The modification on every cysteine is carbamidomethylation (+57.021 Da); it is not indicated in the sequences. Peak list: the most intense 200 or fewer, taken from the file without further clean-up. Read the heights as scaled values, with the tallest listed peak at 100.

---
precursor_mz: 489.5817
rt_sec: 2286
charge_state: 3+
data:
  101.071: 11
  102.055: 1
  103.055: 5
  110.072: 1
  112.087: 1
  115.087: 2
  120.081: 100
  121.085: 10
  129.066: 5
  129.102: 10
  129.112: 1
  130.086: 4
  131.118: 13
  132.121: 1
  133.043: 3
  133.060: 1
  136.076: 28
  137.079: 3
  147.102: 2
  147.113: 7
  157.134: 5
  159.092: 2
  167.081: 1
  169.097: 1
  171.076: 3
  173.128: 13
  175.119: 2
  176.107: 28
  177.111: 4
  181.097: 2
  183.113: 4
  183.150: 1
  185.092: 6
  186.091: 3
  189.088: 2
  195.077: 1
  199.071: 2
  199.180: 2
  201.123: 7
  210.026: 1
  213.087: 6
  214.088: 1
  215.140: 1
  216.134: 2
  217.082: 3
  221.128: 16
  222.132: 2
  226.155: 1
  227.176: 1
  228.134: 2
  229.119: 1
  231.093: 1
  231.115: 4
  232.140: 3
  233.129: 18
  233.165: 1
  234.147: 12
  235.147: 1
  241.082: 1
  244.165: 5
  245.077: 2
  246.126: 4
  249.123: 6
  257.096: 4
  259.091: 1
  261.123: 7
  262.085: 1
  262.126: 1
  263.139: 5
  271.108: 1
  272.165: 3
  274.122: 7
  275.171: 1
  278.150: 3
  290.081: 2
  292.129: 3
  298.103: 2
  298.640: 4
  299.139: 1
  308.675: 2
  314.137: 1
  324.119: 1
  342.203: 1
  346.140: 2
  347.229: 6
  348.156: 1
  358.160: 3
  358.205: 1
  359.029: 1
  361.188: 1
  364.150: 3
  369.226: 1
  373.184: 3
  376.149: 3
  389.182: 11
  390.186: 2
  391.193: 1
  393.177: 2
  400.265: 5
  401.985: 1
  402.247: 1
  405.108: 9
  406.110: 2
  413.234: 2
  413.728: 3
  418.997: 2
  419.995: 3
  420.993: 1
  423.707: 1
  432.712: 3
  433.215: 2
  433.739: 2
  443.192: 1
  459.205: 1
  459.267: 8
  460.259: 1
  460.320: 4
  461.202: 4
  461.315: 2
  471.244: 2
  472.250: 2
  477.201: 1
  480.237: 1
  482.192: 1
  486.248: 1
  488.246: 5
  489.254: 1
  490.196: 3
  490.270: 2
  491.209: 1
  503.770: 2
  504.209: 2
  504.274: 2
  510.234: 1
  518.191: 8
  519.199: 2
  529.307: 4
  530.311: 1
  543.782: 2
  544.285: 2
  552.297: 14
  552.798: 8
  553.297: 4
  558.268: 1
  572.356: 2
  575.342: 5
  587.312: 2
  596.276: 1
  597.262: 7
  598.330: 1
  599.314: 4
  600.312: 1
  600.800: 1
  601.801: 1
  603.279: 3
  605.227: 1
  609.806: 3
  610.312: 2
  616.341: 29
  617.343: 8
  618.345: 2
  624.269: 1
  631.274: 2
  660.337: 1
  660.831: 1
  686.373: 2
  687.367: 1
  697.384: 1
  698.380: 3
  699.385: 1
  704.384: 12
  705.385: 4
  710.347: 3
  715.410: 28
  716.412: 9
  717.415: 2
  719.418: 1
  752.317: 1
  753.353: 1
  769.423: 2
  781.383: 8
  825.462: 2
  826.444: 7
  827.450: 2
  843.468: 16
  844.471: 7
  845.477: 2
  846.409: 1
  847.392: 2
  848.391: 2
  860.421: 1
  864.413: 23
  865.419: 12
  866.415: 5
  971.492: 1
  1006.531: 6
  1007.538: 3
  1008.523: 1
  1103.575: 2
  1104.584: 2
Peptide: FTDPYQVSERPK
Conf.: 99%
Next best: -
Molecular formula: C66H99N17O21
Calculated monoisotopic mass: 1465.7201 Da
Precursor mass error: +2.1 ppm
Matched intensity: 57%
Backbone bonds with an ion: 11 of 11
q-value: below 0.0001
Measured neutral mass: 1465.723 Da
Residues the ladder does not order: none
Fragment annotation: imm. Q (101.071); imm. E (102.055); imm. R-NH3 (112.087); imm. F (120.081); imm. F isotope (121.085); y1-H2O (129.102); imm. R (129.112); y1-NH3 (130.086); imm. Y (136.076); imm. Y isotope (137.079); y1 (147.113); int DP-CO (185.092); int TD-CO (189.088); int TD-H2O (199.071); int DP (213.087); int DP isotope (214.088); int TD (217.082); a2 (221.128); a2 isotope (222.132); y2-H2O (226.155); int QV (228.134); b2-H2O (231.115); int PY-CO (233.129); y2 (244.165); b2 (249.123); int PY (261.123); int PY isotope (262.126); int YQ (292.129); y5 2+ (308.675); int TDP (314.137); b3-H2O (346.140); y6 2+ (358.205); b3 (364.150); int SER (373.184); int DPY (376.149); int PYQ (389.182); int PYQ isotope (390.186); int PYQ 2nd isotope (391.193); y3 (400.265); y7-H2O 2+ (413.234); y7-NH3 2+ (413.728); b4-H2O (443.192); b4 (461.202); int VSER (472.250); int TDPY (477.201); y8 2+ (503.770); int DPYQ (504.209); y4 (529.307); y4 isotope (530.311); y9-NH3 2+ (543.782); y9-NH3 2+ isotope (544.285); y9 2+ (552.297); y9 2+ isotope (552.798); y9 2+ 2nd isotope (553.297); a5 (596.276); y5-H2O (598.330); y5-NH3 (599.314); y5-NH3 isotope (600.312); y10-H2O 2+ (600.800); b10-H2O 2+ (603.279); y10 2+ (609.806); y10 2+ isotope (610.312); y5 (616.341); y5 isotope (617.343); y5 2nd isotope (618.345); b5 (624.269); y11 2+ (660.337); y6-NH3 (698.380); y6-NH3 isotope (699.385); y6 (715.410); y6 isotope (716.412); y6 2nd isotope (717.415); b6 (752.317); y7-H2O (825.462); y7-NH3 (826.444); y7-NH3 isotope (827.450); y7 (843.468); y7 isotope (844.471); y7 2nd isotope (845.477); y8 (1006.531); y8 isotope (1007.538); y9 (1103.575); y9 isotope (1104.584)

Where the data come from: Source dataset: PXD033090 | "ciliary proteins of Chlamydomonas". The sample analysed here came from Chlamydomonas reinhardtii. Experimental condition: strain: 21gr (CC-1690, mt+); genotype: wild type; material: cilia. Proteins were subjected to digestion with trypsin. The mass spectrometer used was Q Exactive HF, with HCD as the fragmentation method.